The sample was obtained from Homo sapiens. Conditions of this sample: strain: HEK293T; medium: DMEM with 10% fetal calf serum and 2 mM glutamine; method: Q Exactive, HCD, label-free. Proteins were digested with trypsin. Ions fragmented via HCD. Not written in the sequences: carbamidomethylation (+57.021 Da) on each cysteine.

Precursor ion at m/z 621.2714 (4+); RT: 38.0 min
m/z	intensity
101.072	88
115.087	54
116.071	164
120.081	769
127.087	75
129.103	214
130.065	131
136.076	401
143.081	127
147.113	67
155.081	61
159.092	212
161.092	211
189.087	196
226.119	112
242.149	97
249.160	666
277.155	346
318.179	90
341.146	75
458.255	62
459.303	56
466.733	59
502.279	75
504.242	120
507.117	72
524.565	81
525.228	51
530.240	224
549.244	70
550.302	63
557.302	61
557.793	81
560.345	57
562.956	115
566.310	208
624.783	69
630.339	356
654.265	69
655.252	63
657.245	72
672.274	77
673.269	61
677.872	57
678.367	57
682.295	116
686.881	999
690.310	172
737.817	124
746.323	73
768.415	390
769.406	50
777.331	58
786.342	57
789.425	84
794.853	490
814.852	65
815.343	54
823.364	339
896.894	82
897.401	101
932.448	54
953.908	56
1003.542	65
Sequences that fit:
  STGGSWNFGPQDSNDNKWGEGNK, probability 99%
Monoisotopic mass: 2481.0581 Da
Precursor error: -0.7 ppm
Backbone bonds with an ion: 12 of 22
Species: Homo sapiens
Peak assignments:
101.072	88	Imm-Q
115.087	54	?
116.071	164	?
120.081	769	Imm-F
127.087	75	?
129.103	214	y1-H2O
130.065	131	?
136.076	401	?
143.081	127	?
147.113	67	y1
155.081	61	?
159.092	212	Imm-W
161.092	211	a2
189.087	196	b2
226.119	112	?
242.149	97	?
249.160	666	?
277.155	346	?
318.179	90	y3
341.146	75	internal PQD
458.255	62	?
459.303	56	?
466.733	59	y8++
502.279	75	?
504.242	120	y5
507.117	72	?
524.565	81	?
525.228	51	?
530.240	224	y14+++
549.244	70	y15+++
550.302	63	?
557.302	61	?
557.793	81	?
560.345	57	?
562.956	115	?
566.310	208	?
624.783	69	y11++
630.339	356	?
654.265	69	?
655.252	63	?
657.245	72	internal PQDSND
672.274	77	b7-H2O
673.269	61	b7-NH3
677.872	57	?
678.367	57	?
682.295	116	y12++
686.881	999	?
690.310	172	y6
737.817	124	y13-NH3++
746.323	73	y13++
768.415	390	?
769.406	50	?
777.331	58	?
786.342	57	y14-NH3++
789.425	84	?
794.853	490	y14++
814.852	65	y15-NH3++
815.343	54	?
823.364	339	y15++
896.894	82	b17++
897.401	101	b17++ isotope
932.448	54	y8
953.908	56	y17++
1003.542	65	?